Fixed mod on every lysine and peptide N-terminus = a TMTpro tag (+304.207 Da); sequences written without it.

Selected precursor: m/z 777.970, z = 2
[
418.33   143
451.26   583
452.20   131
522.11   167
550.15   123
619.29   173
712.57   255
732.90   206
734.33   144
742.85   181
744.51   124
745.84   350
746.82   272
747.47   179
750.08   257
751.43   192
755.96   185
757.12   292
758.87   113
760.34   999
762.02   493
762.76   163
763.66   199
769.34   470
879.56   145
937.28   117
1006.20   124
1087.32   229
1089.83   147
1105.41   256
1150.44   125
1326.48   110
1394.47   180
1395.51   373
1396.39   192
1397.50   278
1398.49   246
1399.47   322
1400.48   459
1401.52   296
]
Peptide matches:
1. TNVGELSVK (98%)
PTMs: only the fixed ones; Calculated monoisotopic mass: 1553.9274 Da; Explained intensity: 16%; Bonds covered: 4 of 8; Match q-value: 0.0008; Precursor neutral mass: 1553.925 Da; Order not shown by the fragments: T1-V3, E5-S7
Fragment assignments:
[
418.33   143 "n/a"
451.26   583 "y1"
452.20   131 "y1 iso1"
522.11   167 "n/a"
550.15   123 "y2"
619.29   173 "b3"
712.57   255 "n/a"
732.90   206 "n/a"
734.33   144 "n/a"
742.85   181 "n/a"
744.51   124 "n/a"
745.84   350 "n/a"
746.82   272 "n/a"
747.47   179 "n/a"
750.08   257 "n/a"
751.43   192 "n/a"
755.96   185 "n/a"
757.12   292 "n/a"
758.87   113 "n/a"
760.34   999 "n/a"
762.02   493 "n/a"
762.76   163 "n/a"
763.66   199 "n/a"
769.34   470 "parent-H2O(2+)"
879.56   145 "y5"
937.28   117 "n/a"
1006.20   124 "n/a"
1087.32   229 "n/a"
1089.83   147 "n/a"
1105.41   256 "n/a"
1150.44   125 "n/a"
1326.48   110 "n/a"
1394.47   180 "n/a"
1395.51   373 "n/a"
1396.39   192 "n/a"
1397.50   278 "n/a"
1398.49   246 "n/a"
1399.47   322 "n/a"
1400.48   459 "n/a"
1401.52   296 "n/a"
]

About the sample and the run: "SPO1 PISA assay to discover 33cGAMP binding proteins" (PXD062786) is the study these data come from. The sample analysed here came from Bacillus phage SPO1. Experimental condition: material: phage-infected cell lysate; extract: soluble protein after heat treatment (PISA); multiplexed conditions: buffer control, 3′3′-cGAMP 200 µM, 3′3′-cGG 200 µM; heat gradient 48–58 °C. The enzyme used for digestion was trypsin. Instrument: Orbitrap Eclipse (fragmentation by CID). MS2 resolution: low (0.5 m/z tolerance).